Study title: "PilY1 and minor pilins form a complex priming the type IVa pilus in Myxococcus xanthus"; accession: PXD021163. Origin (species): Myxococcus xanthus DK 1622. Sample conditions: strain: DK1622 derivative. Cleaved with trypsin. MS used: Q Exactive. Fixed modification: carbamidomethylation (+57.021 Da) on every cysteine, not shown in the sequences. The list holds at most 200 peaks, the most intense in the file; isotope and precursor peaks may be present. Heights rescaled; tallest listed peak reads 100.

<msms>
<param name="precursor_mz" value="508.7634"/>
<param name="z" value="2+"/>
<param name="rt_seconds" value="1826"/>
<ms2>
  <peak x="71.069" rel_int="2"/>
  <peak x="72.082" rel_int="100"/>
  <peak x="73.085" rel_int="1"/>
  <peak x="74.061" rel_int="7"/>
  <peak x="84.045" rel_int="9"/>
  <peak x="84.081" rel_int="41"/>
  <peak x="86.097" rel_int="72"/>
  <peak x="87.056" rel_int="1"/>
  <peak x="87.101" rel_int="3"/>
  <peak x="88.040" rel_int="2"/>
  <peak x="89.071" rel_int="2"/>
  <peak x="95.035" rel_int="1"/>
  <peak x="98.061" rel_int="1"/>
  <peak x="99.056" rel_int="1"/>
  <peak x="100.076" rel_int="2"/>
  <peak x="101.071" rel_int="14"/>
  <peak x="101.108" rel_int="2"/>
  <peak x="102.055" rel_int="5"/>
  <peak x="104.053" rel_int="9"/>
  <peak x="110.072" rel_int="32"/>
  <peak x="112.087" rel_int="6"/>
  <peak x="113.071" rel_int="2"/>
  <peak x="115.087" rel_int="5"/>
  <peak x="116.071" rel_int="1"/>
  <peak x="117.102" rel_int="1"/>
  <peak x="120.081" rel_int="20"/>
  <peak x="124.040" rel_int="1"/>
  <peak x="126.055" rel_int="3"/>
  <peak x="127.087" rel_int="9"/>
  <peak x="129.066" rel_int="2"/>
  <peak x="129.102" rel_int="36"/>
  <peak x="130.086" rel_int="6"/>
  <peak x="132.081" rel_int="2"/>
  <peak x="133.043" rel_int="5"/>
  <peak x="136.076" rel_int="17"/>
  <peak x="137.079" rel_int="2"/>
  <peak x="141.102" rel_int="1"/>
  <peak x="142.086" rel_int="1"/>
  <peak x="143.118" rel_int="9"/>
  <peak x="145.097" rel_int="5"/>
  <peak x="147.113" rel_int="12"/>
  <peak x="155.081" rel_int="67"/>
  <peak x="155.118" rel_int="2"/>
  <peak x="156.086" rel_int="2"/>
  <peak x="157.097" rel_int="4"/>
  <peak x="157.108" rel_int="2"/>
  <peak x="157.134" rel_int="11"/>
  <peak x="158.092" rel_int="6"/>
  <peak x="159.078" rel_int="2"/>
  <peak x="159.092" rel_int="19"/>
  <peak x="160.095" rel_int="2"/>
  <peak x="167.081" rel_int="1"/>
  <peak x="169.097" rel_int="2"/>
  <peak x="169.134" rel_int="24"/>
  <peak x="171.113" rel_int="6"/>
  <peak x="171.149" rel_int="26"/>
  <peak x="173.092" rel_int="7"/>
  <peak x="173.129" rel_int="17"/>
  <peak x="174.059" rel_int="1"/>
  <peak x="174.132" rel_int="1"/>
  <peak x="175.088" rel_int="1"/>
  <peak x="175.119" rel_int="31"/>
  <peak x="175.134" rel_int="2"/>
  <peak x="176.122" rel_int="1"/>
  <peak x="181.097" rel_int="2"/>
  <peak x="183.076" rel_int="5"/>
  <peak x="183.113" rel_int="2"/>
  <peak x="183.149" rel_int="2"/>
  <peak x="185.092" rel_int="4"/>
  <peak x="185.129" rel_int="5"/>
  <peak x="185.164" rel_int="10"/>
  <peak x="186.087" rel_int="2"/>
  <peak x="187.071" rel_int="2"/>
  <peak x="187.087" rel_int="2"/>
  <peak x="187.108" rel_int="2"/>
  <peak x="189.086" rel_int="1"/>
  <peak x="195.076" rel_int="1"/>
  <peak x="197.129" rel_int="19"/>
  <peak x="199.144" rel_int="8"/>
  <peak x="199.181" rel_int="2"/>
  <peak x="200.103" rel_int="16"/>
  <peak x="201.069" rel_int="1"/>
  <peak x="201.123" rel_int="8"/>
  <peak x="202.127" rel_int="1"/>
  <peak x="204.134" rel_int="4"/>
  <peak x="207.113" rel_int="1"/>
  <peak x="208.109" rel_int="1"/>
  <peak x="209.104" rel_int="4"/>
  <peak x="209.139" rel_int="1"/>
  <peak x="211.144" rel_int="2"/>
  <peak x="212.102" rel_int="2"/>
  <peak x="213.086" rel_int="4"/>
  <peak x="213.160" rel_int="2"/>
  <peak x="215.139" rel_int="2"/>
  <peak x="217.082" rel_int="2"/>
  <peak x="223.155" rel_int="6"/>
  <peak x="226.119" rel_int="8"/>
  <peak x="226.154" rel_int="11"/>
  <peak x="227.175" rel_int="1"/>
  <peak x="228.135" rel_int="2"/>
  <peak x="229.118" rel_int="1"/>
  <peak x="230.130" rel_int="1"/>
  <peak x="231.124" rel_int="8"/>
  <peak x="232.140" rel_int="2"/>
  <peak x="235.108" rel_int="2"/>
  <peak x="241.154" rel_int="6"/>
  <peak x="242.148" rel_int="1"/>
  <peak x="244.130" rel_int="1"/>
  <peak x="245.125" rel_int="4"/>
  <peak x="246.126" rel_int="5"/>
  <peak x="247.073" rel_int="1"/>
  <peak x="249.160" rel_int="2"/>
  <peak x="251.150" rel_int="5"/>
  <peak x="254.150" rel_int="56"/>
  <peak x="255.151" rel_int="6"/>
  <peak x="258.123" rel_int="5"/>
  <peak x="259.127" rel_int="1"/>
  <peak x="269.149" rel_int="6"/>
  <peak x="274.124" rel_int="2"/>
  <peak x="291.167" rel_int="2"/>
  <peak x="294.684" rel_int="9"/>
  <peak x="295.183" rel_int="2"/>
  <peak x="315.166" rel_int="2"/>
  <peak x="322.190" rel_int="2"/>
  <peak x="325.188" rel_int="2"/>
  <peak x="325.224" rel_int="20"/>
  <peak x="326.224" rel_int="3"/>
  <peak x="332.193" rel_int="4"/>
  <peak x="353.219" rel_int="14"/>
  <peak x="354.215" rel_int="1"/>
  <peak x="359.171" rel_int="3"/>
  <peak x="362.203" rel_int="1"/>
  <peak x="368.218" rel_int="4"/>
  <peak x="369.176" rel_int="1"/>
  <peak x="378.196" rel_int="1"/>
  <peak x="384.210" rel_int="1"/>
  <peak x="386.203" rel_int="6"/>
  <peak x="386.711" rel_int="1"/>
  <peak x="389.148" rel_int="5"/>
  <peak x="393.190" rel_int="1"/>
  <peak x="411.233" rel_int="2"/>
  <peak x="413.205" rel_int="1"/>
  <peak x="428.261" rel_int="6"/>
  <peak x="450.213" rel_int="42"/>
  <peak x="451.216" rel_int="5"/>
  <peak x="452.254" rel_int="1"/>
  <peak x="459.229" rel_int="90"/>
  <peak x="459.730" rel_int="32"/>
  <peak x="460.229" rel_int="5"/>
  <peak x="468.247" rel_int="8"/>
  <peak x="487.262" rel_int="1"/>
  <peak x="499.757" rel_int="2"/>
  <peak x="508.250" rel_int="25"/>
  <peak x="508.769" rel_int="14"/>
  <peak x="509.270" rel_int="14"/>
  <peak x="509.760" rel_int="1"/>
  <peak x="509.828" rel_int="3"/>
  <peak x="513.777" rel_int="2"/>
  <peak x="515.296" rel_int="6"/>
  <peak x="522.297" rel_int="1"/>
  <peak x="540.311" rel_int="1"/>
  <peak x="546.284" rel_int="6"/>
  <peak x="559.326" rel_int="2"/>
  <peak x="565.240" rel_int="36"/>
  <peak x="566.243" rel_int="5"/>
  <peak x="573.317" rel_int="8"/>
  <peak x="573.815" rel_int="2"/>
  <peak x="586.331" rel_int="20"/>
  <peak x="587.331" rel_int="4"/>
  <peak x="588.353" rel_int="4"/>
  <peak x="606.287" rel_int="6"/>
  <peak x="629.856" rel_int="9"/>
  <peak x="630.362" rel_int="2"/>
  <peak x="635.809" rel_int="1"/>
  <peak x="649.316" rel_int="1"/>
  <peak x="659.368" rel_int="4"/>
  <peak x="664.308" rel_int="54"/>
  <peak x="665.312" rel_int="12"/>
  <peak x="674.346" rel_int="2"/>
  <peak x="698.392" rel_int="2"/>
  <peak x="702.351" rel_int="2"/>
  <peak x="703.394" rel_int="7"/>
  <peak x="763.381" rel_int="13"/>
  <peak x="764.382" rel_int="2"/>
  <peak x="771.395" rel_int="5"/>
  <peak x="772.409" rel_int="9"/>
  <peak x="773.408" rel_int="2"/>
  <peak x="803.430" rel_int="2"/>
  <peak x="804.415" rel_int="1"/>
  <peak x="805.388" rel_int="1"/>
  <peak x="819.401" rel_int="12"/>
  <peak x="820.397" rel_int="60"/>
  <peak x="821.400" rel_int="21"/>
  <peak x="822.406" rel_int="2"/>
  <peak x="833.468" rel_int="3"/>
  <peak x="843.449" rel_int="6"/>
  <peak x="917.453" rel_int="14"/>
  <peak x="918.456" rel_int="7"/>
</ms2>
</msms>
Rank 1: VPGVVDGMSR [high, 99%]
Error: +0.2 ppm; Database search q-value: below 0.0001; Protein match: Cysteine synthase (MXAN_0992, Q1DDM0); Protein's organism: Myxococcus xanthus; Neutral mass: 1015.512 Da
Labelled peaks: 72.08: immonium V | 73.09: immonium V M+1 | 88.04: immonium D | 104.05: immonium M | 112.09: immonium R-NH3 | 127.09: internal PG-CO | 129.10: internal GV-CO | 155.08: internal PG | 156.09: internal PG M+1 | 157.10: internal GV | 157.11: y1-H2O | 158.09: y1-NH3 | 169.13: a2 | 171.15: internal VV-CO | 175.12: y1 | 176.12: y1 M+1 | 197.13: b2 | 199.14: internal VV | 226.15: a3 | 245.13: y2-NH3 | 254.15: b3 | 255.15: b3 M+1 | 325.22: a4 | 326.22: a4 M+1 | 353.22: b4 | 393.19: y3 | 450.21: y4 | 451.22: y4 M+1 | 459.23: y9++ | 459.73: y9++ M+1 | 460.23: y9++ M+2 | 468.25: internal PGVVD | 499.76: p-H2O++ | 565.24: y5 | 566.24: y5 M+1 | 664.31: y6 | 665.31: y6 M+1 | 763.38: y7 | 764.38: y7 M+1 | 820.40: y8 | 821.40: y8 M+1 | 822.41: y8 M+2 | 917.45: y9 | 918.46: y9 M+1